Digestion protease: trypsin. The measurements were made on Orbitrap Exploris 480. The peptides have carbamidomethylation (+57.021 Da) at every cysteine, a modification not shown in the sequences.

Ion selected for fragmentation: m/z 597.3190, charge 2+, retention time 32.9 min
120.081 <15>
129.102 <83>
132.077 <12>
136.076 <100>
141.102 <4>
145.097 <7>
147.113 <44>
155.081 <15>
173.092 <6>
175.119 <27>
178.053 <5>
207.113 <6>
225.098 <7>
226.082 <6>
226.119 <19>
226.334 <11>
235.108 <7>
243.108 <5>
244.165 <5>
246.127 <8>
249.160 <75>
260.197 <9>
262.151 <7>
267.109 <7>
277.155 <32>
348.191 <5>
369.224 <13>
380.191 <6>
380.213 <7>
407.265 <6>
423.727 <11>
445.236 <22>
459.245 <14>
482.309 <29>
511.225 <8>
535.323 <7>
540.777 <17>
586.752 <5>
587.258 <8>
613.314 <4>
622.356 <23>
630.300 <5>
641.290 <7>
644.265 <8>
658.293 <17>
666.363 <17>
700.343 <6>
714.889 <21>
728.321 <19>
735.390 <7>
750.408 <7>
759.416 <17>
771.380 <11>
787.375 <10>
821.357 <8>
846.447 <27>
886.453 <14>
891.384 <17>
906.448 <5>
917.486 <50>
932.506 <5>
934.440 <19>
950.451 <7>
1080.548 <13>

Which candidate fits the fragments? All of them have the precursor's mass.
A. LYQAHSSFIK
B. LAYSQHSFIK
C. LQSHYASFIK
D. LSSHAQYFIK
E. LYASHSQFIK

Final answer: E, LYASHSQFIK. For the b and y ions, the match counts are 12 for A, 13 for B, 8 for C, 7 for D and 17 for E.

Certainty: 99%
Identified fragments:
- 120.081: Imm-F
- 129.102: y1-H2O
- 136.076: Imm-Y
- 147.113: y1
- 207.113: YA-CO internal
- 225.098: SH internal
- 235.108: YA internal
- 249.160: a2
- 260.197: y2
- 277.155: b2
- 348.191: b3
- 380.213: y6++
- 407.265: y3
- 423.727: y7++
- 459.245: y8++
- 535.323: y4
- 540.777: y9++
- 622.356: y5
- 759.416: y6
- 787.375: b7
- 846.447: y7
- 906.448: a8
- 917.486: y8
- 934.440: b8
- 1080.548: y9